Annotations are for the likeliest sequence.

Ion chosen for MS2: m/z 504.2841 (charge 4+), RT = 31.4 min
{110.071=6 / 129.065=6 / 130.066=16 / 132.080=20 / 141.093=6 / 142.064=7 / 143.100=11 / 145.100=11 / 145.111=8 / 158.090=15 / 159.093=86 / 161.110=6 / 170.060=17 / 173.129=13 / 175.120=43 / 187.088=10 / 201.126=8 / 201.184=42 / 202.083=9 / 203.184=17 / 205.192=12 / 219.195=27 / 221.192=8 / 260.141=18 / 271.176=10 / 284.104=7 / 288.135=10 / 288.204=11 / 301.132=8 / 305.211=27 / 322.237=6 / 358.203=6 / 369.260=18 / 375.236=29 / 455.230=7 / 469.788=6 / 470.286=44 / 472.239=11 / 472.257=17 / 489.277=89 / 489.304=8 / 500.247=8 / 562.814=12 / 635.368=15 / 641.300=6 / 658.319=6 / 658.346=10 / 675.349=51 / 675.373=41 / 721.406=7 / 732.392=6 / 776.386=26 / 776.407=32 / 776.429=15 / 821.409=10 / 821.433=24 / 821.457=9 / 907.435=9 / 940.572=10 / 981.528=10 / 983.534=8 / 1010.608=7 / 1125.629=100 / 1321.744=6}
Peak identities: y1-NH3 158.09; immonium W 159.09; y1 175.12; internal-NS 202.08; internal-TW-CO 260.14; y2-NH3 271.18; internal-TW 288.14; y2 288.20; internal-WN 301.13; cleaved tag 305.21; y3-NH3 358.20; b1++ 369.26; y3 375.24; b3++ 470.29; y4-NH3 472.26; y4 489.28; y5-NH3 658.32; y5 675.35; y6 776.41; b4 1010.61; b5 1125.63; b7-H2O 1321.74
Putative peptide: [iTRAQ8plex]-K[iTRAQ8plex]SDADITWNSLR - 0.99
Mods: an iTRAQ 8-plex tag on the N-terminus and an iTRAQ 8-plex tag on K1
Precursor mass error: -1.6 ppm
Bonds covered: 10 of 11
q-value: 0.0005
Neutral mass: 2013.107 Da
Order taken from the database: S2-D3

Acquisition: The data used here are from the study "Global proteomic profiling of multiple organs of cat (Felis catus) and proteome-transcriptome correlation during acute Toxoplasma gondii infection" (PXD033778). The specimen is from Felis catus. Sample conditions: time: 7 days post-infection. Proteins were cut into peptides with trypsin. Instrument: TripleTOF 5600.